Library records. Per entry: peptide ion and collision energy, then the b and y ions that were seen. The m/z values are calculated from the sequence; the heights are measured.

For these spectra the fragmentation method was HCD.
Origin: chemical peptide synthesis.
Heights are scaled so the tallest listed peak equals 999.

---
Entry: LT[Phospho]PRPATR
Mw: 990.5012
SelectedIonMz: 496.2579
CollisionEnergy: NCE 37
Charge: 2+
MZ: [175.119,222.632,276.167,300.682,349.209,444.257,697.410]
intensity: [160,10,10,10,999,370,20]
ann: ["y1","y4²⁺","y2","y5²⁺","y6²⁺","y4","y6"]

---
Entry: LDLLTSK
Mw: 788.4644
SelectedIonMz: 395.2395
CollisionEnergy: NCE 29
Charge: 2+
MZ: [147.113,229.118,234.145,335.193,342.202,448.277,561.361,676.388]
intensity: [150,480,330,589,130,300,759,999]
ann: ["y1","b2","y2","y3","b3","y4","y5","y6"]

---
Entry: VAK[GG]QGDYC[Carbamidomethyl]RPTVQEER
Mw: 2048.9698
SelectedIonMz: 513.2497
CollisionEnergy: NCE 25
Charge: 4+
MZ: [171.113,175.119,281.135,304.162,357.182,413.251,433.204,446.547,464.223,507.770,561.263,587.785,627.295,645.306,650.974,669.317,695.830,713.358,726.830,745.364,755.341,819.370]
intensity: [260,80,100,150,110,110,390,200,80,170,629,629,999,170,799,889,380,130,290,230,829,340]
ann: ["b2","y1","y4²⁺","y2","b6²⁺","b3","y3","y10³⁺","b11³⁺","y8²⁺","y4","y9²⁺","y14³⁺","b10²⁺","y15³⁺","y10²⁺","b11²⁺","b6","y11²⁺","b12²⁺","y12²⁺","y13²⁺"]

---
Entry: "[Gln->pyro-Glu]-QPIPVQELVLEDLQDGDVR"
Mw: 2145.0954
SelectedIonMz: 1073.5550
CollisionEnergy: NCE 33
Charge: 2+
MZ: [175.119,209.092,274.187,419.229,446.236,518.297,561.263,646.356,689.321,775.398,802.405,888.483,917.432,987.551,1046.475,1159.559,1258.627,1371.711,1500.754,1628.813]
intensity: [300,40,999,150,490,599,200,110,160,500,410,150,420,50,629,949,589,330,270,250]
ann: ["y1","b2","y2","b4","y4","b5","y5","b6","y6","b7","y7","b8","y8","b9","y9","y10","y11","y12","y13","y14"]

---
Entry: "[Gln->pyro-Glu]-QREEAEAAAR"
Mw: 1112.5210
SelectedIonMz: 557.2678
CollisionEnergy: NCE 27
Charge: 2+
MZ: [175.119,246.156,268.140,317.193,388.230,397.183,434.693,517.273,526.226,588.310,597.263,717.353,726.305,797.342,846.395,868.380,939.417]
intensity: [979,210,470,190,999,160,110,290,450,839,160,270,509,280,470,490,709]
ann: ["y1","y2","b2","y3","y4","b3","b8²⁺","y5","b4","y6","b5","y7","b6","b7","y8","b8","b9"]

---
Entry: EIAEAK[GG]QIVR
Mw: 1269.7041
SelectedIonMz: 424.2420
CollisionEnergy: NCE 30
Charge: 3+
MZ: [175.119,194.139,243.134,258.169,274.187,379.238,387.271,414.756,479.277,514.251,515.330,571.338,757.468,828.505,957.548]
intensity: [420,10,90,10,509,190,639,290,20,70,999,20,110,250,30]
ann: ["y1","y3²⁺","b2","y4²⁺","y2","y5²⁺","y3","y6²⁺","y7²⁺","b5","y4","y9²⁺","y5","y6","y7"]